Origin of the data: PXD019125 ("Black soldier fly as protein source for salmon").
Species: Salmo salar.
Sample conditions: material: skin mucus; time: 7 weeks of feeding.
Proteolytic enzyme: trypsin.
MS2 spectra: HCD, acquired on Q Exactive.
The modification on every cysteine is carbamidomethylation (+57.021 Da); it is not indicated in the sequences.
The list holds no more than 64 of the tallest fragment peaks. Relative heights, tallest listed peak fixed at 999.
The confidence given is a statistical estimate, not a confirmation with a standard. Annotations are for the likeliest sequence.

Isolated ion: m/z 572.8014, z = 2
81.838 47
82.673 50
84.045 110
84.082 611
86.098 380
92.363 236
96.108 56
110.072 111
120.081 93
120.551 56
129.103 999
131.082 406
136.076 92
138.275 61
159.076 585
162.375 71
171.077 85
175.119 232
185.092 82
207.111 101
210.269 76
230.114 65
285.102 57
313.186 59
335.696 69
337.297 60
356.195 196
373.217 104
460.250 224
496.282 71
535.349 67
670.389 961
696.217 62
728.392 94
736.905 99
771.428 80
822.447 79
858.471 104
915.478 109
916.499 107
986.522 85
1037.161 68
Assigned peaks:
175.12 → y1 +R
373.22 → y3 +PT
460.25 → y4 +S
670.39 → y6 +PL
335.70 → y6(2+)
771.43 → y7 +T
858.47 → y8 +S
915.48 → y9 +G
986.52 → y10 +A
159.08 → b2 +SA
230.11 → b3 +A
356.20 → y3-NH3
131.08 → a2
185.09 → internal SP
86.10 → imm. L/I
Interpretation: SAAGSTPLSPTR (confidence 99%)
Monoisotopic mass: 1143.5884 Da
Precursor mass error: -0.1 ppm
Cleavages seen: 8 of 11
From protein: Lamin-B1 (lmnb1, A0A1S3M8R8)
Residues whose order the peaks leave open: S1-A2, P7-L8, P10-T11